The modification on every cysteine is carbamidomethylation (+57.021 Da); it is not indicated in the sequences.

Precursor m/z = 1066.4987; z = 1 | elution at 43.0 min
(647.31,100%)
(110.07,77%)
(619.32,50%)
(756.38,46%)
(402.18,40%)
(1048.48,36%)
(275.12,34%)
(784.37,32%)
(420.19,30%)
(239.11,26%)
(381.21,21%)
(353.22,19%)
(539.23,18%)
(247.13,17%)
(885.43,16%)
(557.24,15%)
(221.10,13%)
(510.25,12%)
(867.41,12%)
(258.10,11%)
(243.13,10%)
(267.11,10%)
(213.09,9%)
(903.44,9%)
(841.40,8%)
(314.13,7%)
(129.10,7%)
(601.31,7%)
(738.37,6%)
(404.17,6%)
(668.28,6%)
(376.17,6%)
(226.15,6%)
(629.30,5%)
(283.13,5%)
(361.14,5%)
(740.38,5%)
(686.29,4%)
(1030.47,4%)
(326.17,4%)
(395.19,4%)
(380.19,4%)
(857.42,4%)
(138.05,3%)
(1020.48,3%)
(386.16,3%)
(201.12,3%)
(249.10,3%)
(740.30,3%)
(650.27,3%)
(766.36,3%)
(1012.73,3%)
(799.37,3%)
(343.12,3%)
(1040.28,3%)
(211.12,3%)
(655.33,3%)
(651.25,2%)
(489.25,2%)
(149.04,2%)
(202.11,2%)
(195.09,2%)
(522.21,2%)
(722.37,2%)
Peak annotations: 110.07 = H immonium, 211.12 = HT-28 internal, 221.10 = HT-18 internal, 239.11 = HT internal, 243.13 = LE internal, 247.13 = HH-28 internal, 249.10 = EH-18 internal, 267.11 = EH internal, 275.12 = HH internal, 283.13 = y2, 353.22 = a4, 376.17 = HHT internal, 380.19 = LEH internal, 381.21 = b4, 386.16 = EHH-18 internal, 402.18 = y3-18, 404.17 = EHH internal, 420.19 = y3, 510.25 = b5, 539.23 = y4-18, 557.24 = y4, 619.32 = a6, 629.30 = b6-18, 647.31 = b6, 668.28 = y5-18, 686.29 = y5, 756.38 = a7, 766.36 = b7-18, 784.37 = b7, 799.37 = y6, 857.42 = a8, 867.41 = b8-18, 885.43 = b8, 1048.48 = precursor-18
Candidate sequences:
  [-17.0265]-QGVLEHHTY | 0.99
Mods: cyclisation to pyroglutamate on the N-terminus; Formula: C48H67N13O15; Mass error: +3.2 ppm; Share of listed intensity explained: 84%; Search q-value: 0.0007; Source protein: GPI-anchor transamidase component GPAA1 (GPAA1, O43292); Measured neutral mass: 1065.491 Da

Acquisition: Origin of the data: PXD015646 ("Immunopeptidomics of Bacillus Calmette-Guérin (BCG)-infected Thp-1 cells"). Sample details: organism: Homo sapiens infected with Mycobacterium bovis BCG; strain: THP-1; material: macrophage-like cells (PMA-differentiated); treatment: infection with BCG-GFP; extract: HLA class I-bound peptides (W6/32 immunoprecipitation); fraction: pooled even HPLC fractions. Digestion protocol: none (no protease). What were the spectra measured on? Orbitrap Fusion Lumos.